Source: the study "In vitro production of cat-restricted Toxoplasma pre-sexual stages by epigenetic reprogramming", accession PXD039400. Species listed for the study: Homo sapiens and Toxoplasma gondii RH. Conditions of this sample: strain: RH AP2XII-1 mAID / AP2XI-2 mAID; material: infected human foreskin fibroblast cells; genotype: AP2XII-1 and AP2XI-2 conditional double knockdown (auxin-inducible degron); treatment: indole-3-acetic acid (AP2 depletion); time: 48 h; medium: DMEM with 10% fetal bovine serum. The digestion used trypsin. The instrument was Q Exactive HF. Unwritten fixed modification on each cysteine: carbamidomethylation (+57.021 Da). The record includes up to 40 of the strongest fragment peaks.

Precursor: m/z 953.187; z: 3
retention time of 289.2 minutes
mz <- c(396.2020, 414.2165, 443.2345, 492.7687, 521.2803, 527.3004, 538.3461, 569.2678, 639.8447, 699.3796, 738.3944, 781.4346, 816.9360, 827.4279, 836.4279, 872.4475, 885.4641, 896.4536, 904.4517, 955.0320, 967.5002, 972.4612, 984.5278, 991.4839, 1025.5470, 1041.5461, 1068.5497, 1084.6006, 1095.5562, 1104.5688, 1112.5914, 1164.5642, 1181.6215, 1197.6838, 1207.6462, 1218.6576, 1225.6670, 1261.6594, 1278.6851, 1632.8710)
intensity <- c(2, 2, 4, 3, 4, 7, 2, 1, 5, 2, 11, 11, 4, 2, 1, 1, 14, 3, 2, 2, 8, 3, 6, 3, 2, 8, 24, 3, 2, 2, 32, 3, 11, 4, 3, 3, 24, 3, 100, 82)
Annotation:
538.3461 y4
781.4346 y6
896.4536 y7
967.5002 y8
1068.5497 y9
1181.6215 y10
1278.6851 y11
639.8447 y11 2+
1632.8710 y15
816.9360 y15 2+
414.2165 b3
527.3004 b4
738.3944 b6
885.4641 b7
443.2345 b7 2+
984.5278 b8
492.7687 b8 2+
1041.5461 b9
521.2803 b9 2+
1112.5914 b10
1225.6670 b11
1261.6594 y11-NH3
396.2020 b3-H2O
1095.5562 b10-NH3
1207.6462 b11-H2O
1084.6006 a10
1197.6838 a11
Candidate: HLYIPNFVGALPGSLPITADNEHLLR (almost certain)
Mods: none
Monoisotopic mass: 2856.5286 Da
Matched intensity: 93%
Order not fixed by the main ion series: H1-Y3, P5-N6, P12-L15, N21-E22, H23-R26